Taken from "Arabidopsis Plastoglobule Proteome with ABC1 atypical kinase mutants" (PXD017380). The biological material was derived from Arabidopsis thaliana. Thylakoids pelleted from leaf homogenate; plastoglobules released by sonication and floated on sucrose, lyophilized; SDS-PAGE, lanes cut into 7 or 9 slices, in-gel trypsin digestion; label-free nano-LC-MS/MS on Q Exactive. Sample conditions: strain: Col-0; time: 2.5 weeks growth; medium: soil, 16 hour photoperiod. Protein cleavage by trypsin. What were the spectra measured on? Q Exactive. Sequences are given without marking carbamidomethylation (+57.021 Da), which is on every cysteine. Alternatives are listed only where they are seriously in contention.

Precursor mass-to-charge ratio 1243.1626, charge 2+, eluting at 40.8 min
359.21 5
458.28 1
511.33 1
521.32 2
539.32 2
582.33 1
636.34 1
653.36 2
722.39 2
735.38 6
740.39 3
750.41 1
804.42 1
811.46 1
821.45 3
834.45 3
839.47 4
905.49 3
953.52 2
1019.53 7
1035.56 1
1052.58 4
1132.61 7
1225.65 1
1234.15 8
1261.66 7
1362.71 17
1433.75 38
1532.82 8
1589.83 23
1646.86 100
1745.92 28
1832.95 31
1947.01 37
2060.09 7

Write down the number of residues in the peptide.
Number of residues: 25.

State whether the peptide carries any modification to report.
No, nothing to report.

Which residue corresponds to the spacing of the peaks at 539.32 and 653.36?
Spacing 114.04 -> asparagine (N), residue mass 114.04.

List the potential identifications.
APLGSLNSVGGVATEINAVNYVSPR
Confidence: 99%

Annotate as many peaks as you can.
458.28: y4 | 521.32: b6-H2O | 539.32: b6 | 582.33: internal-PLGSLN | 636.34: b7-NH3 | 653.36: b7 | 722.39: b8-H2O | 735.38: y6 | 740.39: b8 | 821.45: b9-H2O | 834.45: y7 | 839.47: b9 | 905.49: y8 | 953.52: b11 | 1019.53: y9 | 1035.56: b12-NH3 | 1052.58: b12 | 1132.61: y10 | 1234.15: p-H2O++ | 1261.66: y11 | 1362.71: y12 | 1433.75: y13 | 1532.82: y14 | 1589.83: y15 | 1646.86: y16 | 1745.92: y17 | 1832.95: y18 | 1947.01: y19 | 2060.09: y20